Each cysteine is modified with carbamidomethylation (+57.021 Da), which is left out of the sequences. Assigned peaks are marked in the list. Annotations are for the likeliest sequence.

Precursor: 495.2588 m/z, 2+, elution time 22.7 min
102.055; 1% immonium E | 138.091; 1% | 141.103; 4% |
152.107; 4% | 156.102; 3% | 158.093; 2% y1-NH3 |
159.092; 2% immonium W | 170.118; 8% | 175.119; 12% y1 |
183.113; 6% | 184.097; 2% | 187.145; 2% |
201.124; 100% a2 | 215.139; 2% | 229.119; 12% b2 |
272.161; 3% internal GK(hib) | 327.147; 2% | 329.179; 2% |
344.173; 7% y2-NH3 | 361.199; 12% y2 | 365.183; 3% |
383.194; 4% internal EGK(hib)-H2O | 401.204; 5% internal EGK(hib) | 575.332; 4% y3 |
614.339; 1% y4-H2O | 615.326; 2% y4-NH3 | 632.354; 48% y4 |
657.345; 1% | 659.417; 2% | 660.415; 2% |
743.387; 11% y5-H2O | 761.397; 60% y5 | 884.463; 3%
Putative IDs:
1. DLEGK(hib)WR - high
Mods: hydroxyisobutyrylation on K5; Mass error: +5.3 ppm; Matched intensity: 86%; Bond coverage: 5 of 6; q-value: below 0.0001; Source protein: Fatty acid-binding protein 5 (Fabp5, Q05816); Position in protein: 6-12; Neutral mass: 988.503 Da

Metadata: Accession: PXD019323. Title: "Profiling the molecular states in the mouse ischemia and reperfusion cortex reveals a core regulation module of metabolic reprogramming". Source organism: Mus musculus. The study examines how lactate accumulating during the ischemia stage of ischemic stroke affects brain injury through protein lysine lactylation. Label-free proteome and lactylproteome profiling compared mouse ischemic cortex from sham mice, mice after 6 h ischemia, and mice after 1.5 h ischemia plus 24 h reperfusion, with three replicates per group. Peptides were produced with trypsin as the protease. The mass spectrometer used was Q Exactive Plus, with HCD as the fragmentation method.